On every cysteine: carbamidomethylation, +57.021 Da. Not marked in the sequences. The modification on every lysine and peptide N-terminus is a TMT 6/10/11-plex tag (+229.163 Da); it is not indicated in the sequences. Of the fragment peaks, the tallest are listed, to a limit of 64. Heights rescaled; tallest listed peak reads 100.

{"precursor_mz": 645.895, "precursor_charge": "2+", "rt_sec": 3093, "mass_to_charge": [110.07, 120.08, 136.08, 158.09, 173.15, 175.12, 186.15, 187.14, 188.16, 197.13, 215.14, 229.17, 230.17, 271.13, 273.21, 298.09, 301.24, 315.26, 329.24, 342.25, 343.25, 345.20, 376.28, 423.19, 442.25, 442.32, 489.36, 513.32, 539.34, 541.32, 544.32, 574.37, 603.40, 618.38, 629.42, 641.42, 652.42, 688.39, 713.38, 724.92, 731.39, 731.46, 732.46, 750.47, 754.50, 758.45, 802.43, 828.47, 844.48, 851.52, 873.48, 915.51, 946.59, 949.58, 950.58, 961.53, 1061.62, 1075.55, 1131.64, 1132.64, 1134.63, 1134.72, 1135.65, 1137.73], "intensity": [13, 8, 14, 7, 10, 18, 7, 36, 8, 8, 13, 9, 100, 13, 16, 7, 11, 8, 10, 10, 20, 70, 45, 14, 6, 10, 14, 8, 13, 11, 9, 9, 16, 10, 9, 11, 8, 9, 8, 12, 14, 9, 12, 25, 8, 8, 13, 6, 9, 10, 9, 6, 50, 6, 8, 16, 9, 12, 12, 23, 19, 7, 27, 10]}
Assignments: 376.28 (y1 +K), 489.36 (y2 +L), 603.40 (y3 +N), 750.47 (y4 +F), 946.59 (y6 +PV), 345.20 (b1 +D), 442.25 (b2 +P), 541.32 (b3 +V), 688.39 (b4 +F), 802.43 (b5 +N), 915.51 (b6 +L), 732.46 (y4-H2O), 513.32 (a3), 120.08 (imm F), 230.17 (tag ion)
Sequences that fit:
1. DPVFNLK (prob. 0.99)
Mods: only the fixed ones | Formula: C55[13C]8H101N11[15N]2O15 | Theoretical neutral mass: 1289.7749 Da | Intensity explained: 41% | Backbone bonds with an ion: 6 of 6 | Neutral mass: 1289.775 Da | Residues whose order the peaks leave open: none

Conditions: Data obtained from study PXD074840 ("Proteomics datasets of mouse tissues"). The origin of the sample is Mus musculus. Sample details: strain: C57BL/6N; sex: male and female mixed in TMT set. The sample was digested using trypsin. Setup: Orbitrap Exploris 240, HCD.